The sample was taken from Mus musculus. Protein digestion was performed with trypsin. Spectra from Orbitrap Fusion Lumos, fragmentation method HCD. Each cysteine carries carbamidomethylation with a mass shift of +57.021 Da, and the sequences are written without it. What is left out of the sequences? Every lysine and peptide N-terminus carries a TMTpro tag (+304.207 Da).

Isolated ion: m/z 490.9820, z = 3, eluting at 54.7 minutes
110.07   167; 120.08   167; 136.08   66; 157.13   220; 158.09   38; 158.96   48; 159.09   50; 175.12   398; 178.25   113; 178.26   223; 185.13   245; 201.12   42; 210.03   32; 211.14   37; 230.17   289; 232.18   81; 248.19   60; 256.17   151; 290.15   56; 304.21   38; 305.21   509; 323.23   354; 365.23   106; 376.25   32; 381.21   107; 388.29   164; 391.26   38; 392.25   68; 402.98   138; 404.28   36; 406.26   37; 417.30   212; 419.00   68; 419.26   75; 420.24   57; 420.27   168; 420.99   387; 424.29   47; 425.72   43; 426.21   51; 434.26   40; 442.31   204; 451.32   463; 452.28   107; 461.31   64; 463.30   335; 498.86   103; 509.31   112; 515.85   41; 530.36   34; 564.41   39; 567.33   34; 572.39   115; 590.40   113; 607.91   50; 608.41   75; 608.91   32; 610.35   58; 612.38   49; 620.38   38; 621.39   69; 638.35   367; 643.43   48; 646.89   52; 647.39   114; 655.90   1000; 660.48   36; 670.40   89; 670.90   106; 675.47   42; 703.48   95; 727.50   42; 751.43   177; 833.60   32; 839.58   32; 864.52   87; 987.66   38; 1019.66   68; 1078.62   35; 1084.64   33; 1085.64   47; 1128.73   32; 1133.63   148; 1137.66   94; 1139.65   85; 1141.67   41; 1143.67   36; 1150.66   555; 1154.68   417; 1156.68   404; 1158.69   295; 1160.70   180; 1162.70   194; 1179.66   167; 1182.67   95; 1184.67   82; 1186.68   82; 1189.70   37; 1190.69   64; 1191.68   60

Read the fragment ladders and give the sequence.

The precursor sits at m/z 490.9820 with charge 3+, so the neutral mass is 1469.924 Da.

The y-ion series, read from the C-terminus, with a start of 19.018 (water plus a proton):
y1 175.12: +156.10 = R
y? 833.60: +658.48 = a gap that this step does not resolve
y? 1019.66: +186.06 = a mass that would fit W, or A + D, or E + G
Intact peptide (MH+) less the final y ion: 451.27 = F with the terminal +304.21

b ladder as read from the N-terminus, with a proton (1.007) as the base:
b1 452.28: +451.27 = F with the terminal +304.21
b2 509.31: +57.03 = G
b3 638.35: +129.04 = E
b4 751.43: +113.08 = L/I
b5 864.52: +113.09 = L/I
Delta (MH+ - H2O - last b): 588.40 = a mass that would fit K(+304.21) + R

From b 864.52, y 175.12 and the neutral mass: 432.30 = K(+304.21)

So the match is FGEILKR, and its mass works out to 1469.922 Da. Caveat: nothing in these steps tells L from I.

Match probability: 0.95
Fragment assignments:
175.12 → y1+ +R
304.21 → y2++ +K
833.60 → y4+ +IL
417.30 → y4++
1019.66 → y6+ +GE
452.28 → b1+ +F
509.31 → b2+ +G
638.35 → b3+ +E
751.43 → b4+ +I
864.52 → b5+ +L
158.09 → y1-NH3+
590.40 → y2-NH3+
703.48 → y3-NH3+
424.29 → a1+
610.35 → a3+
120.08 → immonium F
305.21 → intact tag